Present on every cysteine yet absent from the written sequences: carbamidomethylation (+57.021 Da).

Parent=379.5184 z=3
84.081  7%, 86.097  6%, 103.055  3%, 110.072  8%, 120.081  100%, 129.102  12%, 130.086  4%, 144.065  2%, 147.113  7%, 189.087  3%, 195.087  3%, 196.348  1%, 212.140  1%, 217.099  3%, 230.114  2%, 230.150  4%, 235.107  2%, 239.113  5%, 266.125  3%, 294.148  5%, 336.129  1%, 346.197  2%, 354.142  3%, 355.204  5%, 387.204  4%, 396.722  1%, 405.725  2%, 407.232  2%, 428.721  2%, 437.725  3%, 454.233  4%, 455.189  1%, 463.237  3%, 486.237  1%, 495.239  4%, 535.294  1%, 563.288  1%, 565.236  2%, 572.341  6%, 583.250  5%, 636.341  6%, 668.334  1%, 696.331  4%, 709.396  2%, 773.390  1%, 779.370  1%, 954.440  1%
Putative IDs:
* FDTHTQIM[Oxidation]K (confidence 99%)
Modified residues: oxidation on M8 | Molecular formula: C49H77N13O16S | Monoisotopic mass: 1135.5332 Da | Precursor mass error: +0.2 ppm | Backbone bonds with an ion: 8 of 8 | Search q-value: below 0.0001 | Order not shown by the fragments: none
Assigned peaks: F immonium at 120.08, y1-H2O+ at 129.10, H immonium at 110.07, K-NH3 immonium at 84.08, y1+ at 147.11, y5+ at 636.34, y5-CH4SO+ at 572.34, L/I immonium at 86.10, y2+ at 294.15, y6-CH4SO++ at 355.20, internal-TH at 239.11, y6++ at 387.20, y1-NH3+ at 130.09, y8++ at 495.24, y2-CH4SO+ at 230.15, y8-CH4SO++ at 463.24, internal-DTH at 354.14, y7++ at 437.73, a2+ at 235.11, y3+ at 407.23, y7-CH4SO++ at 405.73, y6-CH4SO+ at 709.40, y7-H2O++ at 428.72, internal-TQ at 230.11, y6+ at 773.39, internal-DTHT at 455.19, internal-DTH-H2O at 336.13, y4+ at 535.29, y8-H2O++ at 486.24

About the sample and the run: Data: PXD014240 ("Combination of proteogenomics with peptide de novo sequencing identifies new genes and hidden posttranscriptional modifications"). The analysed material came from Sordaria macrospora. Protein digestion was performed with trypsin.